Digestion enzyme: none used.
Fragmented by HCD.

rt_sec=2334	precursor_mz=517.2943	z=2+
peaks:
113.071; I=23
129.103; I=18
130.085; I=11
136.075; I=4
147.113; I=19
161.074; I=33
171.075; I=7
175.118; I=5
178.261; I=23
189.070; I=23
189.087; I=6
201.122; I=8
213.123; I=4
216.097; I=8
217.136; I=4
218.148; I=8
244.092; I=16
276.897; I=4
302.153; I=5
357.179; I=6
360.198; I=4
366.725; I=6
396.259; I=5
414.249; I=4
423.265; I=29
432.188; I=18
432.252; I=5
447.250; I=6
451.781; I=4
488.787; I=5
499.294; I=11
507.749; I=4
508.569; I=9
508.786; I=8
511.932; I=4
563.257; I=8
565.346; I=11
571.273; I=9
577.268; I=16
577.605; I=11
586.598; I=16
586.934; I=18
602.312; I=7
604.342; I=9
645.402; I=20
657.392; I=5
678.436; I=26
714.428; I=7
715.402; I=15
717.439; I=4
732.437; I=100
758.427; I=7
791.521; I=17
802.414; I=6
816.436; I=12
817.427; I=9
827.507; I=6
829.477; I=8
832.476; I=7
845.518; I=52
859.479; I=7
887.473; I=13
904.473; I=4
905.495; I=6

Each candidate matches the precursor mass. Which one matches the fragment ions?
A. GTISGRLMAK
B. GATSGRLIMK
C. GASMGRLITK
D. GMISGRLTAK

Best fit: D

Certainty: 0.99
Assigned peaks: y1-18 = 129.10; y1-17 = 130.09; y1 = 147.11; a2 = 161.07; b2 = 189.07; y2-17 = 201.12; y2 = 218.15; b3 = 302.15; y7^2 = 366.73; internal ISGR = 414.25; y8^2 = 423.27; y9^2 = 488.79; prec-17^2 = 508.79; b6 = 602.31; y6 = 645.40; y7-18 = 714.43; b7 = 715.40; y7 = 732.44; b8 = 816.44; y8-18 = 827.51; y8 = 845.52; a9 = 859.48; b9 = 887.47